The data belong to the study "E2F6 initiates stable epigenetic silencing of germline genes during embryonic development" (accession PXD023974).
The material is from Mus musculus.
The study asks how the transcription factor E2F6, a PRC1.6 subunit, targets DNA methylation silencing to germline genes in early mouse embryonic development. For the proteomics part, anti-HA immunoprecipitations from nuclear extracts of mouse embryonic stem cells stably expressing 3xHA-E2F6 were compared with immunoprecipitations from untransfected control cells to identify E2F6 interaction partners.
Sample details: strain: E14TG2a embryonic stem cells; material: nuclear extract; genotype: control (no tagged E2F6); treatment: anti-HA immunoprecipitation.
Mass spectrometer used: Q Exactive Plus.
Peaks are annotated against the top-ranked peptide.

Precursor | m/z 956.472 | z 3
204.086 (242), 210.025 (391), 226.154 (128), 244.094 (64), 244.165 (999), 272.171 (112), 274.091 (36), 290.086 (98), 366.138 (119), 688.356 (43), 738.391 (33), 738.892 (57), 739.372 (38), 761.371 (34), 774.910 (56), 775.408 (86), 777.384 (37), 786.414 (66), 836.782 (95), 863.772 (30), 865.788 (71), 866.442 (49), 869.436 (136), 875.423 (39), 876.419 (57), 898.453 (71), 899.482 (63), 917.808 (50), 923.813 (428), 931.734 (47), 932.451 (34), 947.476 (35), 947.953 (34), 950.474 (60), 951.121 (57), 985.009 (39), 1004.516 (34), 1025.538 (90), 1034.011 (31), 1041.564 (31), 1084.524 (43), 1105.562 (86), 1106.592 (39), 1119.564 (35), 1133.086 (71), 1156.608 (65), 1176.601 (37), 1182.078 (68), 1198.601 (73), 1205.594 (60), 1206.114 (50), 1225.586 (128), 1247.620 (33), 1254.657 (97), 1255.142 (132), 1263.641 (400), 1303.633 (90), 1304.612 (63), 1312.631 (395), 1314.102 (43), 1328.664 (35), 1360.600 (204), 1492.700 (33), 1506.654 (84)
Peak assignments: 244.17: y2+ +PK, 876.42: y8+, 1004.52: y9+ +K, 1119.56: y10+ +D, 1247.62: y11+ +Q, 688.36: y12++ +K, 786.41: y14++ +PV, 947.95: y16++ +RS[Phospho], 1034.01: y18++ +TA, 1205.59: y21++ +TEL, 1303.63: y23++ +PV, 869.44: y23+++, 898.45: y24+++ +S, 1492.70: b14+, 932.45: b17++ +KQD, 1255.14: b23++, 1312.63: b24++ +D, 226.15: y2-H2O+, 777.38: y14-H2O++, 985.01: y18-H3PO4++, 1041.56: y19-H3PO4++, 1156.61: y21-H3PO4++, 1254.66: y23-H3PO4++, 244.09: b3-H2O+, 1198.60: b12-H3PO4+, 866.44: b16-NH3++, 947.48: b18-H3PO4++, 1206.11: b23-H3PO4++, 1263.64: b24-H3PO4++, 923.81: prec-H3PO4+++, 950.47: prec-H2O+++
Assignment: SSSPVTELTARS[Phospho]PVKQDKSEISTDPK
Match probability: 0.95
Modified residues: phosphorylation on S12; Calculated mass: 2866.3961 Da; Explained intensity: 58%; Bonds covered: 13 of 25; Source protein: Serine/arginine repetitive matrix protein 2 (Srrm2, Q8BTI8); Position in protein: 1066-1091; Taxon: Mus musculus; Neutral mass: 2866.394 Da